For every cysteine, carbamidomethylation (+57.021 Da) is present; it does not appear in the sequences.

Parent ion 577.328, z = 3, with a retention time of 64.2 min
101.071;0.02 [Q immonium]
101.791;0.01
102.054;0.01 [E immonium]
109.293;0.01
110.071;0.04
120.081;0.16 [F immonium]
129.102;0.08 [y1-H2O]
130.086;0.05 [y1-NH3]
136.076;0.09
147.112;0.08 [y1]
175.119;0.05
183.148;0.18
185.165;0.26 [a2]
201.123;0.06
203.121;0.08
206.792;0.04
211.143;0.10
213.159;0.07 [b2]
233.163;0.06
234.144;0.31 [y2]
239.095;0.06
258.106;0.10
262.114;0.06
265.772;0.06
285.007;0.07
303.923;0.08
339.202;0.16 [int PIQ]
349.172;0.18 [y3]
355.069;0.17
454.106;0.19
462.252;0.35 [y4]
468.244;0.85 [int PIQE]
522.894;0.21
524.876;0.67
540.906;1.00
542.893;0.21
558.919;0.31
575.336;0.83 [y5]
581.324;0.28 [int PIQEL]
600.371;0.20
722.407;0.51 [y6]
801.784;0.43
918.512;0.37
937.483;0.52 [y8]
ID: IVPIQELSQFLLDSK
How sure: 99%
Alternative assignments: -
Molecular formula: C80H132N18O24
Monoisotopic mass: 1728.9662 Da
Share of listed intensity explained: 49%
Backbone bonds with an ion: 8 of 14
Neutral mass: 1728.962 Da

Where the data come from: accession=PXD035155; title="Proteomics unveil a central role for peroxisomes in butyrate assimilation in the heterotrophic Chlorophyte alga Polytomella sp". Sampled organism(s): Polytomella sp. SAG 198.80. The sample: strain: SAG 198.80; material: cells; medium: HAP medium with acetate (1 gC/L); time: exponential growth phase. Proteolysis: trypsin. The peptides were measured on Q Exactive HF.